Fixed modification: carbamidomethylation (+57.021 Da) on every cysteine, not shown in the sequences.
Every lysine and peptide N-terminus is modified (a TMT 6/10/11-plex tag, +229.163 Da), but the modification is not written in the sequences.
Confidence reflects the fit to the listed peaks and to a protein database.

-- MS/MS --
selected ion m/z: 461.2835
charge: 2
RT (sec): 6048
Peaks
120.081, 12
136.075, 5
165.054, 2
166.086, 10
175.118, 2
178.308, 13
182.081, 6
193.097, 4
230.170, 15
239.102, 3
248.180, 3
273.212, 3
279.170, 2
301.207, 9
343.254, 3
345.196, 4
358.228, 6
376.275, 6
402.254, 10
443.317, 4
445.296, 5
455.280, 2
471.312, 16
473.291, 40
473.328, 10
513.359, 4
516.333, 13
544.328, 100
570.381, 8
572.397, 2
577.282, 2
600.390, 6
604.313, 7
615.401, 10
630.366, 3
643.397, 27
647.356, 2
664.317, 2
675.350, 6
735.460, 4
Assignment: ATAAVIF (secure, 98%)
PTMs: only the fixed ones | Elemental formula: C41[13C]4H73N8[15N]O11 | Monoisotopic mass: 920.5534 Da | Share of listed intensity explained: 66% | Bonds covered: 6 of 6 | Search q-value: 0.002 | Observed mass: 920.552 Da | Termini: one end was not made by the enzyme | Order not shown by the fragments: none
Peak annotations: 120.081 is imm. F; 166.086 is y1; 230.170 is whole tag; 273.212 is a1; 279.170 is y2; 301.207 is b1; 402.254 is b2; 445.296 is a3; 455.280 is b3-H2O; 473.291 is b3; 516.333 is a4; 544.328 is b4; 615.401 is a5; 643.397 is b5

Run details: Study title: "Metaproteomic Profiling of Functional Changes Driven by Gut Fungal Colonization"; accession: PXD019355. The specimen is from Mus musculus. Experimental condition: material: jejunal tissue. Proteins were cut into peptides with trypsin. The fragmentation method was HCD, and the measurements were made on Orbitrap Fusion Lumos.